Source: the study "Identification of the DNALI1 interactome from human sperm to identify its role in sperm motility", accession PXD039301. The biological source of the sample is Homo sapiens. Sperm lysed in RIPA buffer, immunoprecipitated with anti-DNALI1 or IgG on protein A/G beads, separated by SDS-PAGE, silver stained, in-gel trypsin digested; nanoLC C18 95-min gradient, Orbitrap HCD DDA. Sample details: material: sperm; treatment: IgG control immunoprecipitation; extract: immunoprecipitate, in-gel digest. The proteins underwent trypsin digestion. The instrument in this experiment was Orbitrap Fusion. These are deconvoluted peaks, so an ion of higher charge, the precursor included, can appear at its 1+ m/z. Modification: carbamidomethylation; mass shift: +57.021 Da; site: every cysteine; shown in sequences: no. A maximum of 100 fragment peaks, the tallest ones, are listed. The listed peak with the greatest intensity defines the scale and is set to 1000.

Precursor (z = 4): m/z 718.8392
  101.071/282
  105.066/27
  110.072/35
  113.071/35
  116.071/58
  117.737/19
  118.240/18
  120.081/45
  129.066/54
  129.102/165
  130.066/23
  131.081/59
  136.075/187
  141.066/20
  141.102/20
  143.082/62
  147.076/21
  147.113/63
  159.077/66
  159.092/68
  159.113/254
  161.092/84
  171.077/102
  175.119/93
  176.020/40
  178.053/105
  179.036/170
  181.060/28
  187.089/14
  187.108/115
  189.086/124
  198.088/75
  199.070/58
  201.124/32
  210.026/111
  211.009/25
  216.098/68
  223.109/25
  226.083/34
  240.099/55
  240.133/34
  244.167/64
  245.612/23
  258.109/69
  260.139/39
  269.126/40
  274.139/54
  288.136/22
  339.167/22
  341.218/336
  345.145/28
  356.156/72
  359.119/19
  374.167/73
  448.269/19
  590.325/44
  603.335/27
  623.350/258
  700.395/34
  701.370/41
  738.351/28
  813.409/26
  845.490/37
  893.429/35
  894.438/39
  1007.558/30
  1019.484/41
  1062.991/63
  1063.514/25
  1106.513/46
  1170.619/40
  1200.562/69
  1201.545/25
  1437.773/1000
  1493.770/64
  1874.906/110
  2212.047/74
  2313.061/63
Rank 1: none found